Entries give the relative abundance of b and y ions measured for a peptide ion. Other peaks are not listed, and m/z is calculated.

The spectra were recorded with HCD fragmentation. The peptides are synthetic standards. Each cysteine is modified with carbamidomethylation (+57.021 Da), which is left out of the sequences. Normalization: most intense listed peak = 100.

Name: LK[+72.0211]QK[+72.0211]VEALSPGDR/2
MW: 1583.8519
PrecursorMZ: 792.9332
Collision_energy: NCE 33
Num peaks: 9
175.119 100 y1+
314.207 29 b2+
442.266 11 b3+
444.220 22 y4+
715.373 14 y7+
844.416 20 y8+
943.484 21 y9+
1143.600 22 y10+
1271.659 25 y11+

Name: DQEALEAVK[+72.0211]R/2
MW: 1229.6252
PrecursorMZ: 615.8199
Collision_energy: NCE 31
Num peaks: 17
175.119 44 y1+
244.093 98 b2+
373.135 50 b3+
375.235 17 y2+
394.237 1 y6++
444.173 33 b4+
474.303 29 y3+
545.341 55 y4+
557.257 8 b5+
674.383 100 y5+
686.299 1 b6+
757.336 3 b7+
787.467 83 y6+
856.405 1 b8+
858.504 70 y7+
987.547 57 y8+
1056.521 1 b9+

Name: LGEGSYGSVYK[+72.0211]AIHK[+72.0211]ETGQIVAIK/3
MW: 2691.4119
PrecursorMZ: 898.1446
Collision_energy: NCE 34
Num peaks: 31
147.113 71 y1+
171.113 100 b2+
260.197 57 y2+
300.155 30 b3+
331.234 88 y3+
357.177 19 b4+
430.302 50 y4+
444.209 9 b5+
543.386 19 y5+
648.370 37 y11++
704.912 8 y12++
728.466 16 y7+
740.430 7 y13++
829.514 34 y8+
840.488 34 y14++
867.938 6 b15++
922.020 61 y15++
958.557 45 y9+
971.554 30 y16++
1015.070 31 y17++
1043.581 87 y18++
1125.112 37 y19++
1158.673 64 y10+
1168.628 9 y20++
1197.139 34 y21++
1290.171 11 y23++
1295.732 94 y11+
1408.816 30 y12+
1479.853 44 y13+
1679.969 19 y14+
1843.032 6 y15+

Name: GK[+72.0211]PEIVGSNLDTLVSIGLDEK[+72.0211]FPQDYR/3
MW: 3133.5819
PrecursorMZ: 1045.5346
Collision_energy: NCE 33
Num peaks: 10
175.119 72 y1+
258.145 55 b2+
338.182 49 y2+
678.321 100 y5+
696.393 19 b6+
825.389 59 y6+
1025.505 38 y7+
1269.575 39 y9+
1439.680 46 y11+
1639.796 21 y13+

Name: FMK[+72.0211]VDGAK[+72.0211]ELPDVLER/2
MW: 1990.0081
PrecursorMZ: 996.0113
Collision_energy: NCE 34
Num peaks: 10
175.119 100 y1+
417.246 17 y3+
479.232 64 b3+
516.314 26 y4+
728.394 54 y6+
841.478 20 y7+
970.520 33 y8+
1170.636 34 y9+
1298.695 31 y11+
1413.722 44 y12+